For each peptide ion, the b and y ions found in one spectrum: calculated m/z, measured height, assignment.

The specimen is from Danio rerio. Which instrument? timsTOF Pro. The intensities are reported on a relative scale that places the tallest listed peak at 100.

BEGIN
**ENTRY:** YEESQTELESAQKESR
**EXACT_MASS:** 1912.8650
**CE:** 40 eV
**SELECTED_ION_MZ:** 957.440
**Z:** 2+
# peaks
391.1936/57 [y3];637.2464/17 [b5];647.3471/66 [y5];718.3842/26 [y6];
738.2941/16 [b6];805.4163/100 [y7];980.4207/17 [b8];1047.5430/38 [y9];
1176.5854/47 [y10]
END

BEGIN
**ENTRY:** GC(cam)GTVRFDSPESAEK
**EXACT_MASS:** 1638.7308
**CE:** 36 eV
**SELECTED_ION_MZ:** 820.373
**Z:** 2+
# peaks
276.1554/91 [y2];347.1925/36 [y3];434.2245/37 [y4];631.2980/63 [b6];
660.3199/29 [y6];747.3519/51 [y7];862.3788/43 [y8];893.3934/100 [b8];
980.4254/30 [b9];1009.4473/13 [y9];1206.5208/17 [b11];1364.5900/13 [b13]
END

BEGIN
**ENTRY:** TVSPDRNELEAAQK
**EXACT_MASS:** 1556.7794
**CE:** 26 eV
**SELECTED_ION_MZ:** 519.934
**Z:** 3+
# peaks
275.1714/42 [y2];288.1554/23 [b3];346.2085/24 [y3];417.2456/52 [y4];
529.7831/38 [y9²⁺];546.2882/39 [y5];587.2966/38 [y10²⁺];635.8229/50 [y11²⁺];
642.3149/27 [b12²⁺];659.3723/15 [y6];679.3389/100 [y12²⁺];728.8732/31 [y13²⁺];
788.4149/30 [y7];899.4218/7 [b8];902.4578/16 [y8];1012.5058/22 [b9];
1212.5854/8 [b11]
END

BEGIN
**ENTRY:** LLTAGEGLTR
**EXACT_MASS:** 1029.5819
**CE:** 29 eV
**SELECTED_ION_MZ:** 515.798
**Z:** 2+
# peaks
227.1754/13 [b2];276.1666/22 [y2];328.2231/12 [b3];389.2507/16 [y3];
446.2722/30 [y4];575.3148/35 [y5];585.3243/13 [b6];632.3362/100 [y6];
642.3457/11 [b7];703.3734/97 [y7];804.4210/71 [y8];917.5051/24 [y9]
END

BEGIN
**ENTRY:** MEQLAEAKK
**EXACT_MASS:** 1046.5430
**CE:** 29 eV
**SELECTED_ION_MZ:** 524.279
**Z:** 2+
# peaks
261.0904/44 [b2];275.2078/9 [y2];346.2449/47 [y3];389.1489/54 [b3];
475.2875/35 [y4];502.2330/30 [b4];546.3246/54 [y5];573.2701/52 [b5];
659.4086/100 [y6];702.3127/9 [b6];773.3498/9 [b7];787.4672/61 [y7];
916.5098/48 [y8]
END

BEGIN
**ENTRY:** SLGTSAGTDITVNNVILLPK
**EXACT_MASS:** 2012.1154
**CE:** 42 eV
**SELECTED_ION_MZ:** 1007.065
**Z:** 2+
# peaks
244.1656/96 [y2];258.1448/64 [b3];357.2496/100 [y3];359.1925/47 [b4];
446.2245/36 [b5];470.3337/75 [y4];517.2617/67 [b6];583.4178/26 [y5];
682.4861/15 [y6];790.3577/32 [b9];903.4418/12 [b10];910.5720/42 [y8];
1009.6404/14 [y9];1103.5579/18 [b12];1110.6881/39 [y10]
END

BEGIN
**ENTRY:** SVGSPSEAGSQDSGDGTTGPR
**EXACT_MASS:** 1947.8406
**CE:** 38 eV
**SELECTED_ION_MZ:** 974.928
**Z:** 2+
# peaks
329.1932/29 [y3];331.1612/14 [b4];430.2408/40 [y4];515.2460/14 [b6];
531.2885/70 [y5];588.3100/38 [y6];644.2886/66 [b7];703.3370/100 [y7];
715.3257/12 [b8];760.3584/12 [y8];772.3472/36 [b9];847.3904/42 [y9];
859.3792/29 [b10];962.4174/27 [y10];987.4378/70 [b11];1090.4760/15 [y11];
1102.4647/36 [b12];1177.5079/12 [y12];1234.5294/82 [y13];1305.5665/37 [y14];
1361.5452/73 [b15];1618.6940/27 [y17]
END

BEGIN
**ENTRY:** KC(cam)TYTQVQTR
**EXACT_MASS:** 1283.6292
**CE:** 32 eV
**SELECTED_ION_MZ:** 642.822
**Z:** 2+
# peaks
276.1666/43 [y2];289.1329/58 [b2];390.1806/75 [b3];404.2252/88 [y3];
503.2936/79 [y4];553.2439/100 [b4];631.3522/30 [y5];654.2916/33 [b5];
732.3999/79 [y6];881.4186/15 [b7];895.4632/98 [y7];996.5109/33 [y8];
1156.5415/42 [y9]
END

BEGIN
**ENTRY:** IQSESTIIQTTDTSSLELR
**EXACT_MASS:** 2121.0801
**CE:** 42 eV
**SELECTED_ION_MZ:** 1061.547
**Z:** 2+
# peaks
242.1499/19 [b2];288.2030/74 [y2];329.1819/17 [b3];417.2456/39 [y3];
458.2245/17 [b4];530.3297/43 [y4];545.2566/91 [b5];617.3617/100 [y5];
646.3043/69 [b6];704.3937/43 [y6];759.3883/78 [b7];805.4414/85 [y7];
872.4724/87 [b8];920.4683/17 [y8];1000.5309/52 [b9];1021.5161/41 [y9];
1101.5786/54 [b10];1122.5637/78 [y10];1250.6223/22 [y11];1363.7063/93 [y12];
1418.7009/76 [b13]
END

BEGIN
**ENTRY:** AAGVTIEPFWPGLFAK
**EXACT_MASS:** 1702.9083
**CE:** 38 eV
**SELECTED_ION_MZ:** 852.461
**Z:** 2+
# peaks
200.1030/13 [b3];299.1714/44 [b4];365.2183/22 [y3];400.2191/64 [b5];
478.3024/15 [y4];513.3031/22 [b6];535.3239/4 [y5];632.3766/100 [y6];
642.3457/42 [b7];739.3985/14 [b8];818.4559/32 [y7];965.5244/4 [y8];
1062.5771/42 [y9];1072.5463/4 [b10];1191.6198/8 [y10];1304.7037/4 [y11];
1405.7515/15 [y12]
END

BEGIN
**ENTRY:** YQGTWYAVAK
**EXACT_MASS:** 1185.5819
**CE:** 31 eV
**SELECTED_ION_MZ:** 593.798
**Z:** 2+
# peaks
218.1499/10 [y2];292.1292/32 [b2];317.2183/20 [y3];349.1506/12 [b3];
388.2554/35 [y4];450.1983/11 [b4];551.3188/35 [y5];636.2776/12 [b5];
737.3981/17 [y6];799.3409/12 [b6];838.4457/19 [y7];870.3781/12 [b7];
895.4672/100 [y8];1023.5258/11 [y9]
END

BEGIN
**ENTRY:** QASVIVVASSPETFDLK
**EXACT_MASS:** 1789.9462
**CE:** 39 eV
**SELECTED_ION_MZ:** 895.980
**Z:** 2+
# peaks
260.1969/33 [y2];287.1350/57 [b3];375.2238/35 [y3];386.2034/100 [b4];
499.2875/85 [b5];522.2922/22 [y4];598.3559/71 [b6];623.3399/27 [y5];
697.4243/78 [b7];768.4614/76 [b8];849.4352/34 [y7];855.4935/55 [b9];
936.4673/94 [y8];942.5255/61 [b10];1023.4993/35 [y9];1094.5364/50 [y10];
1193.6049/34 [y11];1292.6732/37 [y12];1405.7573/9 [y13]
END